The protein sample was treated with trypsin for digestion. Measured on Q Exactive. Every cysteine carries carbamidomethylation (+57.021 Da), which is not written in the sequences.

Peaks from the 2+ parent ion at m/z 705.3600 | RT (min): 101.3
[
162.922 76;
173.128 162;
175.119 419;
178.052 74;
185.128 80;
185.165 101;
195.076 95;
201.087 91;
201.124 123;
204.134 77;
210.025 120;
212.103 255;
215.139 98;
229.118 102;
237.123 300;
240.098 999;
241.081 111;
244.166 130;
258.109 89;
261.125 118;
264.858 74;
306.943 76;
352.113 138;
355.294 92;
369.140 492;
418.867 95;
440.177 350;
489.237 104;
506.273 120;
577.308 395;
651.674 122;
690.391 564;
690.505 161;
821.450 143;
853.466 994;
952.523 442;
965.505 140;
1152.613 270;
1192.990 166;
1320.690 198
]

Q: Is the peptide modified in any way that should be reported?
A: No, there is none to report.

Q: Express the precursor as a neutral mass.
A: Take the m/z, subtract 1.00728, multiply what remains by 2, and you get 1408.705 Da.

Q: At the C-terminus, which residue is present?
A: Arginine (R)

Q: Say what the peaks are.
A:
y1: 175.119
int LA: 185.128
int EA: 201.087
b2-H2O: 240.098
b2-NH3: 241.081
b2: 258.109
b3-H2O: 369.140
b4-H2O: 440.177
y4: 506.273
y5: 577.308
y6: 690.391
y7: 853.466
y8: 952.523
y10: 1152.613

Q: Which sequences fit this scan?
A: EQEAVYLASMLR
Estimated probability: 0.99
Next best: none